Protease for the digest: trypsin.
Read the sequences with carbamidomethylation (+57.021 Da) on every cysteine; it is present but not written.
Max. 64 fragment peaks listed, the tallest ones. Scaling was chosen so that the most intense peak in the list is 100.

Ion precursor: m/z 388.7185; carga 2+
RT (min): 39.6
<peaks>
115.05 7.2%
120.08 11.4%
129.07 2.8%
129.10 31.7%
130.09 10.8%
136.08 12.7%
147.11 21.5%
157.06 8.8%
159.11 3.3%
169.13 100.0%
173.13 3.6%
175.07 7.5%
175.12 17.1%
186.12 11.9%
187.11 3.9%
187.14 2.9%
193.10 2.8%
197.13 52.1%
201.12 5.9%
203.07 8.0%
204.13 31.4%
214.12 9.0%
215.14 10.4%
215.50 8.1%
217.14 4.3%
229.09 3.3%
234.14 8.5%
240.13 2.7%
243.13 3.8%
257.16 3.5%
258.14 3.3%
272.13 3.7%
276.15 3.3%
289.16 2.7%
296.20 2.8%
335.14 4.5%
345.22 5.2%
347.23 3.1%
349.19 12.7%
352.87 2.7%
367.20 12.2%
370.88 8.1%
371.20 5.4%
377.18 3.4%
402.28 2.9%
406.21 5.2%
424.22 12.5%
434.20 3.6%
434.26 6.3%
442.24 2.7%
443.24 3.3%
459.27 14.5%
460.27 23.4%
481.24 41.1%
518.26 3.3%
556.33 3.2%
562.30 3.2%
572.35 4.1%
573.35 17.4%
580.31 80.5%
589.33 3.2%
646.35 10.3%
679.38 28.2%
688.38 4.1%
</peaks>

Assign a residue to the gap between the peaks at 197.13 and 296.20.
The distance between the peaks is 99.07, which fits the residue mass of valine (V), 99.07.

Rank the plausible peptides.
{"PVVGGYGK": "confident, 99%"}

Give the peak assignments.
y1 147.11 | y2 204.13 | y3 367.20 | y4 424.22 | y5 481.24 | y6 580.31 | y7 679.38 | b2 197.13 | b3 296.20 | y1-H2O 129.10 | y1-NH3 130.09 | y2-H2O 186.12 | y2-NH3 187.11 | y3-H2O 349.19 | y4-H2O 406.21 | a2 169.13 | int. GG 115.05 | int. VGG 214.12 | int. GGYG 335.14 | int. VGGY 377.18 | Y immonium 136.08